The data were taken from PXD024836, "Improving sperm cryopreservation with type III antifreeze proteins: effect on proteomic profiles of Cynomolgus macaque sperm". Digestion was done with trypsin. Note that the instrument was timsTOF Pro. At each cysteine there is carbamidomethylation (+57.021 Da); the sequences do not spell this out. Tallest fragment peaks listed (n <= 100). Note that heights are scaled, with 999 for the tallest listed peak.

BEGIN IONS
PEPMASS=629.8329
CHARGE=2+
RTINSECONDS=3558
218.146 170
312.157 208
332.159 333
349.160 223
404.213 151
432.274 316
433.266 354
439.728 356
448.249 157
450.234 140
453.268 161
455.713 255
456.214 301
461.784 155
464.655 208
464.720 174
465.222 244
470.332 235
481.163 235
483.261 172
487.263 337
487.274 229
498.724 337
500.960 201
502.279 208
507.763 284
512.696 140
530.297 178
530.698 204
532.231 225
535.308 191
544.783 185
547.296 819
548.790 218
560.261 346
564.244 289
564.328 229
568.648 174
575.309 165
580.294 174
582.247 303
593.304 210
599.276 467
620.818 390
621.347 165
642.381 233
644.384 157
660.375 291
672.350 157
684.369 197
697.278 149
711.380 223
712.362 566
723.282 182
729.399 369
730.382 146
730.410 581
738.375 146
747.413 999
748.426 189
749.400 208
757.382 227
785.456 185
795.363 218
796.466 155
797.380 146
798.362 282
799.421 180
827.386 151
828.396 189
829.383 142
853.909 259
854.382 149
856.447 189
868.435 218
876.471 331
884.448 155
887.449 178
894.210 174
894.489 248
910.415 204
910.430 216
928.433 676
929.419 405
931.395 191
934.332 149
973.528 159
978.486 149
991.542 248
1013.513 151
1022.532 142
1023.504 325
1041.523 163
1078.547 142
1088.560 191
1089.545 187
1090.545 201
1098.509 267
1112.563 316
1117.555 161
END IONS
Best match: GID(-18.01)PFSLDTLAK, 30% or GIDPFSLD(-18.01)TLAK, 25% or GIDPFS(-18.01)LDTLAK, 20%
Positional isomers that this scan does not fully resolve.
Neutral mass: 1257.651 Da
Fragment matches (top candidate): y7 (747.413), y5 (547.296), b9 (928.433), y7-NH3 (730.410), b7 (712.362), b6 (599.276), prec-H2O²⁺ (620.818), y7-H2O (729.399), internal PFS (332.159), y8-H2O (876.471), b10-H2O (1023.504), y4 (432.274), b11 (1112.563), y6 (660.375), y8 (894.489), y9 (991.542), y6-H2O (642.381), y9-H2O²⁺ (487.274), b9-H2O (910.430), a7 (684.369), y10 (1088.560), y10²⁺ (544.783), y2 (218.146), b10 (1041.523), y9-H2O (973.528), b8 (827.386)